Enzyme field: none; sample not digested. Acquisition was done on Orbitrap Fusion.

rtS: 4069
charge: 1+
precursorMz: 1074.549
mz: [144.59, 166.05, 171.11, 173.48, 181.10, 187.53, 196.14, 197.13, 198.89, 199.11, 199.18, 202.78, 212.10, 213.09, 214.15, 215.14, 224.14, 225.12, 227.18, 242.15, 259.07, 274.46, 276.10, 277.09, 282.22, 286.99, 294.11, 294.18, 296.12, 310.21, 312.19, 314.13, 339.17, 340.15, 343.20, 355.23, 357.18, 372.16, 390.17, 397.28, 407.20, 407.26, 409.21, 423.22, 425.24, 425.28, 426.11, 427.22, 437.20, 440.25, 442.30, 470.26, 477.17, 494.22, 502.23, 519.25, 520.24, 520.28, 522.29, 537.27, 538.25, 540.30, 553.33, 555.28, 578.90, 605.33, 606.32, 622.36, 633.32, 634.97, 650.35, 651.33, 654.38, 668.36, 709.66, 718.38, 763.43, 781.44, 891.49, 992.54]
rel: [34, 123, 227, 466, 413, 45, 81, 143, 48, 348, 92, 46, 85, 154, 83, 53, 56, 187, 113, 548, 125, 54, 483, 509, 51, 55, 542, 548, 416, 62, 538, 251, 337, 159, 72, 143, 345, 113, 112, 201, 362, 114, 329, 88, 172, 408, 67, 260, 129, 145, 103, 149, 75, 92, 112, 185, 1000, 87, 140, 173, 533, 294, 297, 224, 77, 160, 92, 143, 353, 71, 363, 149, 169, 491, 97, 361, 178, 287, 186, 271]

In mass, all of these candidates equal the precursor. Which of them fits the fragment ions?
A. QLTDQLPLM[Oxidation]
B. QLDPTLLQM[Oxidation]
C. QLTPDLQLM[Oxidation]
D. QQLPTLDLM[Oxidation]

Option B. Matching b and y ions: 3 for A, 10 for B, 8 for C and 1 for D.

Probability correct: 0.99
Peaks accounted for: {"166.05": "y1", "294.11": "y2", "407.20": "y3", "520.28": "y4", "718.38": "y6", "242.15": "b2", "357.18": "b3", "555.28": "b5", "668.36": "b6", "781.44": "b7", "276.10": "y2-H2O", "343.20": "y3-CH4SO", "654.38": "y6-CH4SO", "437.20": "b4-NH3", "537.27": "b5-H2O", "538.25": "b5-NH3", "650.35": "b6-H2O", "651.33": "b6-NH3", "763.43": "b7-H2O", "891.49": "b8-H2O", "214.15": "a2", "294.18": "internal PTL-H2O", "296.12": "internal DPT-H2O", "312.19": "internal PTL", "314.13": "internal DPT", "355.23": "internal LLQ", "425.28": "internal PTLL", "427.22": "internal LDPT", "553.33": "internal PTLLQ"}